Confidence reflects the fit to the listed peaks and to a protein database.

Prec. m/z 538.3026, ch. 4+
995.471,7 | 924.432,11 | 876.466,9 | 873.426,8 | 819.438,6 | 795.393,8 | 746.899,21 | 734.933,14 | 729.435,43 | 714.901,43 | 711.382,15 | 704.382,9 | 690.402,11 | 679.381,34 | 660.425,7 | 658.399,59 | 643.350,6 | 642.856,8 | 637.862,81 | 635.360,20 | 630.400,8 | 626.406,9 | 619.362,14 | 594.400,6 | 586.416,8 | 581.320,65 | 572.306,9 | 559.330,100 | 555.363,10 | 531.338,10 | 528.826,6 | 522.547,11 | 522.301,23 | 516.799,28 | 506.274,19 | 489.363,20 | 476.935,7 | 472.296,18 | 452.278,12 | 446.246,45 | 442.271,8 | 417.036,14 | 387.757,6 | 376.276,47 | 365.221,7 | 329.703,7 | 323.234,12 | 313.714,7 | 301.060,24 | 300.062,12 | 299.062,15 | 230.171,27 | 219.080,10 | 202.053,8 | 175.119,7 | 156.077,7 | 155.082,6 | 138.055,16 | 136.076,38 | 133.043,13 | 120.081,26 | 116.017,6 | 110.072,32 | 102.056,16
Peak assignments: 102.056 = imm E | 219.080 = int(AM(ox)) | 230.171 = tag ion | 323.234 = y3^2 | 376.276 = y1 | 387.757 = y4^2 | 446.246 = b2 | 452.278 = y5^2 | 516.799 = y6^2 | 522.301 = prec-CH4SO^4 | 522.547 = prec-CH4SO^4+i | 531.338 = a3 | 559.330 = b3 | 581.320 = y7^2 | 630.400 = a4 | 637.862 = y8^2 | 658.399 = b4 | 679.381 = y9-CH4SO^2 | 711.382 = y9^2 | 714.901 = y10-CH4SO^2 | 729.435 = b5 | 746.899 = y10^2 | 876.466 = b6
Proposed peptide: (tmt)-SELVAM(ox)LEEEELRK(tmt), 0.98
Molecular formula: C87[13C]8H162N20[15N]2O31S | Theoretical neutral mass: 2149.1706 Da | Bonds covered: 11 of 13 | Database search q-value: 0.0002 | Measured neutral mass: 2149.181 Da

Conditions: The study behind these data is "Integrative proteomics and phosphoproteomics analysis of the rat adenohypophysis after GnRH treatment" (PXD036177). Sample origin: Rattus norvegicus. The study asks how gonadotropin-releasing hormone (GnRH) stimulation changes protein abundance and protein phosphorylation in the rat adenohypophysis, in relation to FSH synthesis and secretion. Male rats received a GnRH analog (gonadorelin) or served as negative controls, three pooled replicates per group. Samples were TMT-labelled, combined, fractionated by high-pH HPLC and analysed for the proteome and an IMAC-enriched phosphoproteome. Sample details: material: adenohypophysis; multiplexed conditions: negative control and GnRH (gonadorelin) treated. The proteins were cleaved with trypsin. Acquisition: HCD on Q Exactive HF.